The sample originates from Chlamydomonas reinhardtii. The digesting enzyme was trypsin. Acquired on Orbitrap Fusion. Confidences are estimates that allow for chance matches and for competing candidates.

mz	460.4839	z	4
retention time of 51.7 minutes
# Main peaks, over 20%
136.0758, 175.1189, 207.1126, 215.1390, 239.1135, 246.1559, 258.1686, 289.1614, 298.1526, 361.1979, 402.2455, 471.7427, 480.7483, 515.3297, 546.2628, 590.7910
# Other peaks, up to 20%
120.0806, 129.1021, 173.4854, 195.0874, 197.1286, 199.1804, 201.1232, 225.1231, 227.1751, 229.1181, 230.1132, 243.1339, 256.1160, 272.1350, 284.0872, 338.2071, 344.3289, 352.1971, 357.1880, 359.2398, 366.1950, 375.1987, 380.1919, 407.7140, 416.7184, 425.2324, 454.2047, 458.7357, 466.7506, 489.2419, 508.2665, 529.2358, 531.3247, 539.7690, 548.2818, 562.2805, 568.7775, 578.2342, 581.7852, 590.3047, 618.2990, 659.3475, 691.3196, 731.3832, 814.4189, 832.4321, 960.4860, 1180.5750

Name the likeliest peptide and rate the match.
THIEHITQYGIGNEAR
Estimated confidence: 0.99
Alternatives: none

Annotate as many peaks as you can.
immonium Y (136.0758), y1 (175.1189), int IT-H2O (197.1286), int IT (215.1390), int IE-H2O (225.1231), int TQ (230.1132), b2 (239.1135), int IE (243.1339), y2 (246.1559), b3 (352.1971), y3-H2O (357.1880), b6^2+ (366.1950), y3 (375.1987), int HIE (380.1919), b7-H2O^2+ (407.7140), b7^2+ (416.7184), b8-H2O^2+ (471.7427), b8^2+ (480.7483), y4 (489.2419), y5-NH3 (529.2358), y5 (546.2628), b9^2+ (562.2805), b10-H2O^2+ (581.7852), a5 (590.3047), b10^2+ (590.7910), b5 (618.2990), y6 (659.3475), b6 (731.3832), b7-H2O (814.4189), b7 (832.4321), b8 (960.4860), b10 (1180.5750)